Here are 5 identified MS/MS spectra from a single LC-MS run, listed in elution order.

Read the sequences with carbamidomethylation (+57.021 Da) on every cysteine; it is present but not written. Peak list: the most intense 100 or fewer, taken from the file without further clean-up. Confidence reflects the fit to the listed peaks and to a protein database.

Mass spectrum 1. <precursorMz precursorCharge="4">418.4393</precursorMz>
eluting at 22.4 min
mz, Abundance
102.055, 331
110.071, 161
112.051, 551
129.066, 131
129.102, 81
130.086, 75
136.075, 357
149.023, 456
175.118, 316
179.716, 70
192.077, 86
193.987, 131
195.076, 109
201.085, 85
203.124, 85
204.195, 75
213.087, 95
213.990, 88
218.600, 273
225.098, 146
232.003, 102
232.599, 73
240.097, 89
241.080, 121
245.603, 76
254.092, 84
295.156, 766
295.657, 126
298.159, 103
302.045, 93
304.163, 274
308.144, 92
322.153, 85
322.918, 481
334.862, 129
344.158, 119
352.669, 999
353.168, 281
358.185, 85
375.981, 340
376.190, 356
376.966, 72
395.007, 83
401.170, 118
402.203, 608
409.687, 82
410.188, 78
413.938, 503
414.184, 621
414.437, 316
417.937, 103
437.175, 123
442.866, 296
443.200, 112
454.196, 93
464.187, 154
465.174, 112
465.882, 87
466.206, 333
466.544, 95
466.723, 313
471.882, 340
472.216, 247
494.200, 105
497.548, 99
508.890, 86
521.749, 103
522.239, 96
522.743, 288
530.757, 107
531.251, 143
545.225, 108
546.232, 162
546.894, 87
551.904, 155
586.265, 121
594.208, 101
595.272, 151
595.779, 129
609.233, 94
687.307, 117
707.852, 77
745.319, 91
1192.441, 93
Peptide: QESHEQEVN(deam)REER (0.99)
Assigned peaks: y5^2+ = 352.669, y4^2+ = 295.156, precursor-NH3^4+ = 414.184, y6^2+ = 402.203, precursor-H2O^4+ = 413.938, y11^3+ = 471.882, imm E = 102.055, y1 = 175.118, precursor-NH3^4+ iso1 = 414.437, y7^2+ = 466.723, y10^3+ = 442.866, y5^2+ iso1 = 353.168, y2 = 304.163, y11^3+ iso1 = 472.216, imm H = 110.071, b4-H2O = 464.187, y9^2+ = 595.272, int. SH = 225.098, y9^2+ iso1 = 595.779, y4^2+ iso1 = 295.657, b2-NH3 = 241.080, y9-H2O^2+ = 586.265, y5-NH3^2+ = 344.158, y5-NH3 = 687.307, y10^3+ iso1 = 443.200, b4-NH3 = 465.174, y8^2+ = 530.757, y8-H2O^2+ = 521.749, b5-NH3 = 594.208, y8-NH3^2+ = 522.239, b2-H2O = 240.097, b4-H2O^2+ = 232.599

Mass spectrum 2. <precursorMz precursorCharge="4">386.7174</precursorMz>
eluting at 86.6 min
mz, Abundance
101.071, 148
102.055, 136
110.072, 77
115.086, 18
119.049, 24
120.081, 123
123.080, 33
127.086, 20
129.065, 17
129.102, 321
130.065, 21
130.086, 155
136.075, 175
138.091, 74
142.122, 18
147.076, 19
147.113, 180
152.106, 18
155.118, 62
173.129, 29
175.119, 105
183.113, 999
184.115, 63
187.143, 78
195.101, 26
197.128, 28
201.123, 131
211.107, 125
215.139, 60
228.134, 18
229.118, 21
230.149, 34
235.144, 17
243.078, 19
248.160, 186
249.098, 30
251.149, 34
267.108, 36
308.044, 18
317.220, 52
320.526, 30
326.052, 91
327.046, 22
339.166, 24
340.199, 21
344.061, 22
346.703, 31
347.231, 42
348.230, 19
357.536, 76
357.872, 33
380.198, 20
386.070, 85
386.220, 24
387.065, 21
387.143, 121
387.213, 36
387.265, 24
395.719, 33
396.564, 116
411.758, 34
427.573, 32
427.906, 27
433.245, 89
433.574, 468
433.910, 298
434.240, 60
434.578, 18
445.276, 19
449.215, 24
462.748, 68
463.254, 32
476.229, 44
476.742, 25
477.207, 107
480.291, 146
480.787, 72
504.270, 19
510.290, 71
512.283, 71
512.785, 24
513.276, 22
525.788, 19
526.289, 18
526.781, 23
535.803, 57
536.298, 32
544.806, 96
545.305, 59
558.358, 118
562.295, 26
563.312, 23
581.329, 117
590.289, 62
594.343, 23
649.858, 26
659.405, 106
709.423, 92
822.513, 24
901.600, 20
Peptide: EVQVEHIKAYVTK (0.99)
Assigned peaks: y1-H2O = 129.102, y2 = 248.160, y1 = 147.113, imm Y = 136.075, y1-NH3 = 130.086, imm Q = 101.071, y8^2+ = 480.291, a1 = 102.055, a2 = 201.123, b2-H2O = 211.107, y5 = 581.329, y10^3+ = 396.564, y9^2+ = 544.806, y6 = 709.423, imm H = 110.072, y4 = 510.290, y9^2+ iso1 = 545.305, y9-H2O^2+ = 535.803, y3 = 347.231, y2-H2O = 230.149, y7^2+ = 411.758, y9-NH3^2+ = 536.298, y6-NH3^2+ = 346.703, y8^3+ = 320.526, y11-NH3^2+ = 649.858, y7 = 822.513, b3-H2O = 339.166, y5-H2O = 563.312, y10^2+ = 594.343, b2 = 229.118

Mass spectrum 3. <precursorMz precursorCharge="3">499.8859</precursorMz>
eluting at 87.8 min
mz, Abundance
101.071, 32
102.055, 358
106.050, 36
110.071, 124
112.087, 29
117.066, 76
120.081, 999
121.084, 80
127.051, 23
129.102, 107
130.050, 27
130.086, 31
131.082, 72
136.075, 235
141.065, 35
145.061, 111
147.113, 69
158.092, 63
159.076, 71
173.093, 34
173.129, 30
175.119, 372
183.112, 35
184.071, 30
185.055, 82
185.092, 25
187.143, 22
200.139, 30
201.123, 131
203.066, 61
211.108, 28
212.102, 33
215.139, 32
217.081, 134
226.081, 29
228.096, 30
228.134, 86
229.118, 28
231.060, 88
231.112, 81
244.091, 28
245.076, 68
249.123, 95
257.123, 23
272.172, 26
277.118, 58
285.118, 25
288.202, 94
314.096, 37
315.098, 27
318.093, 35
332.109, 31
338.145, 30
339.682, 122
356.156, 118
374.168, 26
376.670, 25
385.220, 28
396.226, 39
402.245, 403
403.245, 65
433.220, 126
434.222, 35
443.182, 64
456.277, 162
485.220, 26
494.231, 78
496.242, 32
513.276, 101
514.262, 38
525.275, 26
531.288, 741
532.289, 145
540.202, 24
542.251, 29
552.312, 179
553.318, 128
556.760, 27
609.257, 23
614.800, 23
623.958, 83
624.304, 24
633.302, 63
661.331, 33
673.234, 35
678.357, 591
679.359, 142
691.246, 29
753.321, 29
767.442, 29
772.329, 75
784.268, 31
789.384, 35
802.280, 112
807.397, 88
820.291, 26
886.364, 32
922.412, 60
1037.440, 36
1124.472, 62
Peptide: GSGTASDDEFENLR (0.99)
Assigned peaks: imm F = 120.081, y4 = 531.288, y5 = 678.357, y3 = 402.245, y1 = 175.119, imm E = 102.055, y4 iso1 = 532.289, y5 iso1 = 679.359, int. DE-CO = 217.081, y5^2+ = 339.682, b5-H2O = 356.156, b9-H2O = 802.280, b2 = 145.061, y4-H2O = 513.276, int. EF-CO = 249.123, y2 = 288.202, y6 = 807.397, int. DD = 231.060, int. NL = 228.134, int. SD-H2O = 185.055, imm F iso1 = 121.084, a2 = 117.066, int. GT-CO = 131.082, int. GT = 159.076, int. DE = 245.076, y3 iso1 = 403.245, b6-H2O = 443.182, y1-NH3 = 158.092, y9 = 1124.472, int. SD = 203.066, y7 = 922.412, int. EF = 277.118, y4-NH3 = 514.262, y8 = 1037.440, int. GT-H2O = 141.065, y6-H2O = 789.384, b8-H2O = 673.234, int. SDD = 318.093, int. TA = 173.093, y5-NH3 = 661.331, b3-H2O = 184.071, int. NL-CO = 200.139, int. EN-H2O = 226.081, b8 = 691.246, imm R-NH3 = 112.087, y3-NH3 = 385.220, int. EN = 244.091, b5 = 374.168, b9 = 820.291, b4-H2O = 285.118, b2-H2O = 127.051

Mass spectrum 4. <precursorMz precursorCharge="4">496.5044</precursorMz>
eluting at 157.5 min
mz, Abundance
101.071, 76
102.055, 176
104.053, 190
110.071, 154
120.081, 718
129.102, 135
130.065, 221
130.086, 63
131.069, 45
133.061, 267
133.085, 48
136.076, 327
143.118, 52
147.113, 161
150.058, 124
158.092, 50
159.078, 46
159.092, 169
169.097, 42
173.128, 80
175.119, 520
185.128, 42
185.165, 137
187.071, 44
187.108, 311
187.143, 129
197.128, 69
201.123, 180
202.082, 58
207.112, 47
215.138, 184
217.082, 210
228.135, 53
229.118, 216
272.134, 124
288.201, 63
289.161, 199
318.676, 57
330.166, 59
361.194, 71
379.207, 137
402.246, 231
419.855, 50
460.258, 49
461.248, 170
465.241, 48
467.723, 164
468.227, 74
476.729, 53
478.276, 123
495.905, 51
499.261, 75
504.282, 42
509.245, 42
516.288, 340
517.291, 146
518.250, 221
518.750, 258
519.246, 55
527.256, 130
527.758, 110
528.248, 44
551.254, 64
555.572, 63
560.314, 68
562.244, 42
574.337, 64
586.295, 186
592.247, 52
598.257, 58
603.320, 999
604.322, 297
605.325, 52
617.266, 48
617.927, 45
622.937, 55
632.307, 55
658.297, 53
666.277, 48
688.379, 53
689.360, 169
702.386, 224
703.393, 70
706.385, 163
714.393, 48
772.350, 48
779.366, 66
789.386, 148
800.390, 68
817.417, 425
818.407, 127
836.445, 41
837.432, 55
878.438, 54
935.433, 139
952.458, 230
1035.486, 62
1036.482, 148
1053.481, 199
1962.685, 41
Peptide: QIHVIDMDTIDVSNLNR (0.99)
Assigned peaks: y5 = 603.320, y1 = 175.119, y7 = 817.417, y4 = 516.288, int. VS = 187.108, y5 iso1 = 604.322, b9-NH3^2+ = 518.750, y3 = 402.246, b8 = 952.458, y6 = 702.386, b9-H2O^2+ = 518.250, int. ID = 229.118, int. DT = 217.082, y2 = 289.161, imm M = 104.053, y5-NH3 = 586.295, int. TI = 215.138, int. ID-CO = 201.123, b4-NH3 = 461.248, b6-NH3 = 689.360, b8-H2O^2+ = 467.723, b6 = 706.385, imm H = 110.071, b9-NH3 = 1036.482, y4 iso1 = 517.291, b8-NH3 = 935.433, b3 = 379.207, b9^2+ = 527.256, int. TI-CO = 187.143, y2-NH3 = 272.134, b4 = 478.276, b9^2+ iso1 = 527.758, a1 = 101.071, y4-NH3 = 499.261, b8-H2O^2+ iso1 = 468.227, b3-H2O = 361.194, y6 iso1 = 703.393, int. TI-H2O = 197.128, y7-NH3 = 800.390, b5-NH3 = 574.337, b9-H2O = 1035.486, int. DTI = 330.166, int. SN = 202.082, b7 = 837.432, b11-H2O^2+ = 632.307, b8^2+ = 476.729, b6-H2O = 688.379, int. NL = 228.135, y5 iso2 = 605.325, y1-NH3 = 158.092, b4-H2O = 460.258, int. HVID = 465.241, int. VS-H2O = 169.097

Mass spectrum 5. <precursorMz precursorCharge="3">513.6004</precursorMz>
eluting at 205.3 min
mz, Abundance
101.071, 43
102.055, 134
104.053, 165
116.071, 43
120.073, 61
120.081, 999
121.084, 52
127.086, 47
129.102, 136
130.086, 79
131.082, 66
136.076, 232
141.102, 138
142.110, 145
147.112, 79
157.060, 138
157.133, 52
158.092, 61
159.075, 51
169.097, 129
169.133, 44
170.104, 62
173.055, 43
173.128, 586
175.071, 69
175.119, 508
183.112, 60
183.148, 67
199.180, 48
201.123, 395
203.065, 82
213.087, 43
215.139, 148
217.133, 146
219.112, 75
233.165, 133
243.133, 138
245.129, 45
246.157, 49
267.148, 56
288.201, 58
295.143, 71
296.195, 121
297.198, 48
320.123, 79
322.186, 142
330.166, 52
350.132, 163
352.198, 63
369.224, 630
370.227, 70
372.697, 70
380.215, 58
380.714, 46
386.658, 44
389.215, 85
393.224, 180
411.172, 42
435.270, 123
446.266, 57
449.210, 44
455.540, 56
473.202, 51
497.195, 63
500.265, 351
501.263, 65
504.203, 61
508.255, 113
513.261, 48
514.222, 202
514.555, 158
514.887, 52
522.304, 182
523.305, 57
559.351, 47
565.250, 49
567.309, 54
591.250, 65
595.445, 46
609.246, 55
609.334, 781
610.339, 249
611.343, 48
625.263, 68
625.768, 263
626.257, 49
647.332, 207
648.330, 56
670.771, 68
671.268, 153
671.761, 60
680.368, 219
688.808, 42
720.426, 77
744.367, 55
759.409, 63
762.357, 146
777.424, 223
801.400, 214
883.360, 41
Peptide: LSLEFGDPASSLFR (0.99)
Assigned peaks: imm F = 120.081, y5 = 609.334, a2 = 173.128, y1 = 175.119, b2 = 201.123, y5 iso1 = 610.339, y7 = 777.424, y6 = 680.368, b6 = 647.332, y4 = 522.304, int. LE-CO = 215.139, y2 = 322.186, int. PA-CO = 141.102, int. SS-H2O = 157.060, int. LE = 243.133, imm E = 102.055, int. PA = 169.097, y3 = 435.270, b3-H2O = 296.195, y7^2+ = 389.215, int. FGD = 320.123, int. SS = 175.071, int. AS-CO = 131.082, y7-H2O = 759.409, y1-NH3 = 158.092, b2-H2O = 183.112, y4 iso1 = 523.305, b6 iso1 = 648.330, int. SLE = 330.166, imm F iso1 = 121.084, int. AS = 159.075, y5 iso2 = 611.343, b3-H2O iso1 = 297.198, int. GD = 173.055, int. DP = 213.087

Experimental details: Species sampled: Homo sapiens. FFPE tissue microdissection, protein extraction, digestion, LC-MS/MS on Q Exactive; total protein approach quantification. Sample conditions: material: colorectal tissue, microdissected cells (FFPE); clinical group: normal mucosa. Peptides were produced with trypsin as the protease. The technique used to fragment the peptides was HCD.